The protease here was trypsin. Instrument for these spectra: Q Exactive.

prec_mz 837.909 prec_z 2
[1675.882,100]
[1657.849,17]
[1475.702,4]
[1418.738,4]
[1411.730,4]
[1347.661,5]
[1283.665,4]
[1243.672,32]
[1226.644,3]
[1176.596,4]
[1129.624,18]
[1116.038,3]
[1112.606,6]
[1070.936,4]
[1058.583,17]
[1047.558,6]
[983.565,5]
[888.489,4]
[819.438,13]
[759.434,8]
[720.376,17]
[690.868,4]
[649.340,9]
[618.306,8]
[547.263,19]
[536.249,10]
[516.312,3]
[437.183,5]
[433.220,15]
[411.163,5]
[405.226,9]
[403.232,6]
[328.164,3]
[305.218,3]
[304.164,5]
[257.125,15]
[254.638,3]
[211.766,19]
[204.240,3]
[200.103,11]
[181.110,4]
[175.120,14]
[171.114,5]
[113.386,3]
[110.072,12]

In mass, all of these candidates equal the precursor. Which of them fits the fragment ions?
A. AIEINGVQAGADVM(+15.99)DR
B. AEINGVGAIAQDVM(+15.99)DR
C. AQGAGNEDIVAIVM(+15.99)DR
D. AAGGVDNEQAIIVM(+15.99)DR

Option C.

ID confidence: 0.99
Peak assignments: 175.120 = y1, 200.103 = b2, 257.125 = b3, 328.164 = b4, 437.183 = y3, 536.249 = y4, 649.340 = y5, 720.376 = y6, 819.438 = y7, 1047.558 = y9, 1176.596 = y10, 1226.644 = y11-64, 1283.665 = y12-64, 1347.661 = y12, 1411.730 = y14-64, 1475.702 = y14